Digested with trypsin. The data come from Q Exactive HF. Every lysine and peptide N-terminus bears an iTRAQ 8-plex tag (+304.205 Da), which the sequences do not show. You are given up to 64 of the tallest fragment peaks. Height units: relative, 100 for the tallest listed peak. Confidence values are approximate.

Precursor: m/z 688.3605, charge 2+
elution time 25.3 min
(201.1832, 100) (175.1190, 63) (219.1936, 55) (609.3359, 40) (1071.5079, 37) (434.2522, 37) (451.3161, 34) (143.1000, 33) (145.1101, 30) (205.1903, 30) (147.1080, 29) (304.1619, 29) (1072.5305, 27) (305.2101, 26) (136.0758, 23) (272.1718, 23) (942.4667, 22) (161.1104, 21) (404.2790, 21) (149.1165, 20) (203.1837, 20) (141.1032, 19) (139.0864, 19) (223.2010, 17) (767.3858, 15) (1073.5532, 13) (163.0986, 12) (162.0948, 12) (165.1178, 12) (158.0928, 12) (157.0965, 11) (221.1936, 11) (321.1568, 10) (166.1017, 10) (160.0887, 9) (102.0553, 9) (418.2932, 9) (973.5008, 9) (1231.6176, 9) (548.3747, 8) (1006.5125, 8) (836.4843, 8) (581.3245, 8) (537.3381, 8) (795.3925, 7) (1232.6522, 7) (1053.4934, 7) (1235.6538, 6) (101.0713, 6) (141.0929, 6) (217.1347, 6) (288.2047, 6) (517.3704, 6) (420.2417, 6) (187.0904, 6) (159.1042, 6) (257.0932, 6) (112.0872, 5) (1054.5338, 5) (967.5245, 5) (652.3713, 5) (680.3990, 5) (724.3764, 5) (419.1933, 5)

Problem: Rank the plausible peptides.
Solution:
1) EFADLSAYR (confidence 0.99)

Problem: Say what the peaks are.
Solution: {"175.1190": "y1 +R", "609.3359": "y5", "795.3925": "y7 +AD", "942.4667": "y8 +F", "434.2522": "b1 +E", "581.3245": "b2 +F", "652.3713": "b3 +A", "767.3858": "b4 +D", "158.0928": "y1-NH3", "321.1568": "y2-NH3", "102.0553": "immonium E", "112.0872": "immonium R-NH3", "136.0758": "immonium Y", "305.2101": "cleaved tag"}

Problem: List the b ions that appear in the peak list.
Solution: b1, b2, b3 and b4.